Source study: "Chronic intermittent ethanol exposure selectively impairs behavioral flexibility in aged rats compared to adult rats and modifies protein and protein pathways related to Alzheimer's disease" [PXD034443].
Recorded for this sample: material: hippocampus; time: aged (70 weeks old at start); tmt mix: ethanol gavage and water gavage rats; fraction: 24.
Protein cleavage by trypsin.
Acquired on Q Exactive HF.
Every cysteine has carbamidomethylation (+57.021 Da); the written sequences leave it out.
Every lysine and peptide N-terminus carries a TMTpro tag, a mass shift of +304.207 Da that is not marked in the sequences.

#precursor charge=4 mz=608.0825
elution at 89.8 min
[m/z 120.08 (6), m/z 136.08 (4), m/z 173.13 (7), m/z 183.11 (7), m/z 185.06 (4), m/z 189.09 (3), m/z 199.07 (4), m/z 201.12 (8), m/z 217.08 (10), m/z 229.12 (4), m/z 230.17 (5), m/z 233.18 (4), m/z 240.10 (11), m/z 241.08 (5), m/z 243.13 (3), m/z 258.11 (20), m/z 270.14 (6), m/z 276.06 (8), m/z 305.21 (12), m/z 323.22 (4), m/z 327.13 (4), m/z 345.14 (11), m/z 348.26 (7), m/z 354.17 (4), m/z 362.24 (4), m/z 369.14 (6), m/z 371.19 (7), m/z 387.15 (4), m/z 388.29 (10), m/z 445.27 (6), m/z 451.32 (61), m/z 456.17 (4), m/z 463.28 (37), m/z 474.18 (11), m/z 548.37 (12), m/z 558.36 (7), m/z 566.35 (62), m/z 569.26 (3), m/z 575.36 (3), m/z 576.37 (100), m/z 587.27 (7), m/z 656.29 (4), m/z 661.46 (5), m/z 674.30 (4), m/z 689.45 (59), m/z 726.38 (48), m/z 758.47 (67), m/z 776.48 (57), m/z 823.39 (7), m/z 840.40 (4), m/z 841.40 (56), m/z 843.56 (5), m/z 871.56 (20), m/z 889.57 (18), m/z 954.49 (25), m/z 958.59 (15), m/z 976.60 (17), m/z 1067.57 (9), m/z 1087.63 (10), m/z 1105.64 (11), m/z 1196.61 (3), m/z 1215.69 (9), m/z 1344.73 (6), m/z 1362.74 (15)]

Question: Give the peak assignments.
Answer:
451.32  y1
566.35  y2
726.38  y3
841.40  y4
954.49  y5
1067.57  y6
1196.61  y7
362.24  b1
463.28  b2
576.37  b3
689.45  b4
776.48  b5
889.57  b6
976.60  b7
1105.64  b8
1362.74  b10
823.39  y4-H2O
445.27  b2-H2O
558.36  b3-H2O
758.47  b5-H2O
871.56  b6-H2O
958.59  b7-H2O
1087.63  b8-H2O
1215.69  b9-H2O
1344.73  b10-H2O
548.37  a3
661.46  a4
173.13  internal LS-CO
183.11  internal LS-H2O
189.09  internal SE-CO
199.07  internal SE-H2O
201.12  internal LS
217.08  internal SE
229.12  internal LD
240.10  internal EQ-H2O
243.13  internal EL
258.11  internal EQ
276.06  internal DC
327.13  internal SEQ-H2O
345.14  internal SEQ
369.14  internal EQE-H2O
371.19  internal QEL
387.15  internal EQE
474.18  internal SEQE
305.21  cleaved tag

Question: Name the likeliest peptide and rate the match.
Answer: GTLLSLSEQELLDCDK, probability 99%